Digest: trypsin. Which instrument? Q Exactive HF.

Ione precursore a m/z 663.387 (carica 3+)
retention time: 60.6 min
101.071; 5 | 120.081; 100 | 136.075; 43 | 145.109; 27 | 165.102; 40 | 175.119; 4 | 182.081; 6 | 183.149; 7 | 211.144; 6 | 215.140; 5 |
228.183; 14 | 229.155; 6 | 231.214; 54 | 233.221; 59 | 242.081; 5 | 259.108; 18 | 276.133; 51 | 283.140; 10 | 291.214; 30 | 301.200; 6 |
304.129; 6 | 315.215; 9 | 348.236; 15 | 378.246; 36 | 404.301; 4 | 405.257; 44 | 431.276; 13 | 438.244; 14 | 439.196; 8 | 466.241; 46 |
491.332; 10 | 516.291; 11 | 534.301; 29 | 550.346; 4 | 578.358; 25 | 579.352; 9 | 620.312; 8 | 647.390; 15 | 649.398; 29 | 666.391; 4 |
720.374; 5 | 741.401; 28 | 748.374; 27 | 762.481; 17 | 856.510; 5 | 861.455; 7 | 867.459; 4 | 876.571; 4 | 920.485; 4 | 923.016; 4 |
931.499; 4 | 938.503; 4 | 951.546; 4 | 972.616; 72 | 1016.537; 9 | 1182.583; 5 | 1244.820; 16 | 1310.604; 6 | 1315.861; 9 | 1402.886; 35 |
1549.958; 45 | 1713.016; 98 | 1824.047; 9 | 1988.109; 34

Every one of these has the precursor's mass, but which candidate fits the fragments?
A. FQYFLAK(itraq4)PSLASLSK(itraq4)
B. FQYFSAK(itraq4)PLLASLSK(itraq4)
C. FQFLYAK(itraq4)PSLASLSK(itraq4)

B
b and y ion matches: 11 for A, 15 for B and 8 for C.

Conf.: 0.99
Annotation:
ion	m/z
Q immonium	101.07
F immonium	120.08
Y immonium	136.08
tag ion	145.11
internal PL-CO	183.15
internal PL	211.14
b2-NH3	259.11
b2	276.13
y1	291.21
y2	378.25
internal SAK(itraq4)	431.28
b3	439.20
y3	491.33
y4	578.36
y5	649.40
y6	762.48
y8	972.62
b7	1016.54
y9	1244.82
y10	1315.86
y11	1402.89
y12	1549.96
y13	1713.02
y14-NH3	1824.05